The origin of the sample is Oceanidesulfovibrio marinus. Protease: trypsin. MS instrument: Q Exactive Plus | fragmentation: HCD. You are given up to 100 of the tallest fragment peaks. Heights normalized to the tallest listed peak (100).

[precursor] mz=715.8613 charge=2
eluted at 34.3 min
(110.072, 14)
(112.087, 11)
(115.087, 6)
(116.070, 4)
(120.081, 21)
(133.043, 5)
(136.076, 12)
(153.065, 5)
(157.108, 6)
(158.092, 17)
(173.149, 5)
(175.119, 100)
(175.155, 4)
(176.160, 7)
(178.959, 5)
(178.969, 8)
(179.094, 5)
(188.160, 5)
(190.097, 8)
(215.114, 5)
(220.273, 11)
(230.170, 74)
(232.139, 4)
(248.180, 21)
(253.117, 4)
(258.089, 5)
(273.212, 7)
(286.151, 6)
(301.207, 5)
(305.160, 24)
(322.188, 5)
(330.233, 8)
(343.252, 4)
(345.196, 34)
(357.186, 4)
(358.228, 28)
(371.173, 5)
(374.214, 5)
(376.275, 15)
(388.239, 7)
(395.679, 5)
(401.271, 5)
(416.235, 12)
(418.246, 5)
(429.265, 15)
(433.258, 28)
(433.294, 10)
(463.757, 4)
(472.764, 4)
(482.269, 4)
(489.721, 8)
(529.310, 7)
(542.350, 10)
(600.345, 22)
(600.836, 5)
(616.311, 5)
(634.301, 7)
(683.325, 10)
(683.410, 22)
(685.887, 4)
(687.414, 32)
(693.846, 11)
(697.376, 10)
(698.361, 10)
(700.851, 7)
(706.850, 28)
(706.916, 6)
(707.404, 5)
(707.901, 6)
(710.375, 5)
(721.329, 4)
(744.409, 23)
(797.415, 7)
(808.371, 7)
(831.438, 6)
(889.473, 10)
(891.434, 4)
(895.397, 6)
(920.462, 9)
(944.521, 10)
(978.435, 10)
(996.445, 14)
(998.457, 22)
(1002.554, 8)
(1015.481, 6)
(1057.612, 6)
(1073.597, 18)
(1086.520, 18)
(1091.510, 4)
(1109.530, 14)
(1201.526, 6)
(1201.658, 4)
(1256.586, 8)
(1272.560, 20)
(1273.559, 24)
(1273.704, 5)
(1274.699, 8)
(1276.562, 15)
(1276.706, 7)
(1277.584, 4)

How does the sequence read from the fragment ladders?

The 2+ precursor ion, m/z 715.8613, has neutral mass 1429.708 Da.

The y ladder begins at 19.018 (water plus a proton) and is read from the C-terminus:
y1 175.119: +156.101 = R
y2 322.188: +147.069 = F
y(n) 710.375: +388.187 = a gap, left open
y(n) 797.415: +87.040 = S
y(n) 1015.481: +218.066 = a gap, perhaps A + M(+15.99), or M + S
y(n) 1086.520: +71.039 = A
Mass difference, last y ion to MH+: 344.20 = D with the terminal +229.16

b ladder, read from the N-terminal end, beginning with a proton (1.007):
b1 345.196: +344.189 = D with the terminal +229.16
b2 416.235: +71.039 = A
b(n) 634.301: +218.066 = a gap, perhaps A + M(+15.99), or M + S
b(n) 721.329: +87.028 = S
b(n) 808.371: +87.042 = S
b(n) 895.397: +87.026 = S
b(n) 996.445: +101.048 = T
b(n) 1109.530: +113.085 = L/I
b(n) 1256.586: +147.056 = F
From the final b ion to the full peptide (MH+, water subtracted): 156.12 = R

From these steps alone: [+229.1629]-DA[218.066]SSSTLFR. Read L as L or I.

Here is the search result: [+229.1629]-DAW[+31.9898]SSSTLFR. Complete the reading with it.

218.066: W[+31.9898], 218.069 by calculation
The peptide's calculated mass is 1429.704 Da.

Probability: 0.90
Fragment matches:
175.119  y1
230.170  intact tag
345.196  b1
706.850  precursor-H2O(2+)
305.160  y2-NH3
998.457  y8-NH3
120.081  imm(F)
1086.520  y9
158.092  y1-NH3
996.445  b7
1109.530  b8
416.235  b2
112.087  imm(R-NH3)
978.435  b7-H2O
1256.586  b9
797.415  y7
634.301  b3
388.239  a2
808.371  b5
157.108  y1-H2O
895.397  b6
1015.481  y8
418.246  y3-NH3
322.188  y2
710.375  y6
1091.510  b8-H2O
721.329  b4